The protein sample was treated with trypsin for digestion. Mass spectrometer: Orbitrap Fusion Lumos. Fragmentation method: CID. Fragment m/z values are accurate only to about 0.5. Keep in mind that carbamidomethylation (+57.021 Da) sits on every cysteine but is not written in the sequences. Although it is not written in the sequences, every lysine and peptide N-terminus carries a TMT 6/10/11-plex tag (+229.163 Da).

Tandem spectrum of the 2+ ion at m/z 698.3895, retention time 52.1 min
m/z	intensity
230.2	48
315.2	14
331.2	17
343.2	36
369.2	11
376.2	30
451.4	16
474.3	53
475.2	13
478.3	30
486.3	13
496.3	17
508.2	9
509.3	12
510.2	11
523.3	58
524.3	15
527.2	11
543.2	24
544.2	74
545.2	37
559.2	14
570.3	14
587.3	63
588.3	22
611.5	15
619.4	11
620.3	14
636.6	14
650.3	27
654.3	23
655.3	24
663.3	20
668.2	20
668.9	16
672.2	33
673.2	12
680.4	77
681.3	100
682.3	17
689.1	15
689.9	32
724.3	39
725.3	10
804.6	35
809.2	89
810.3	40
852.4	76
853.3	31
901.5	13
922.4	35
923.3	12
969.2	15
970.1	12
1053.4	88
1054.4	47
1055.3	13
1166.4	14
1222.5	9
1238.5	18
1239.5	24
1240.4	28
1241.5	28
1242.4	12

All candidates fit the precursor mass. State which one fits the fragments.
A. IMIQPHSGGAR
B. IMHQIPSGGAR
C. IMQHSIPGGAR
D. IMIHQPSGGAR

D, i.e. IMIHQPSGGAR.

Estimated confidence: 0.99
Peaks accounted for: 315.2: a1, 343.2: b1, 474.3: b2, 475.2: b2 13C, 527.2: y10^2 or y6-NH3, 544.2: y6, 559.2: a3, 587.3: b3, 588.3: b3 13C, 611.5: b10^2, 672.2: y7, 673.2: y7 13C, 689.1: p-H2O^2, 724.3: b4, 725.3: b4 13C, 809.2: y8, 810.3: y8 13C, 852.4: b5, 853.3: b5 13C, 922.4: y9, 923.3: y9 13C, 1053.4: y10, 1054.4: y10 13C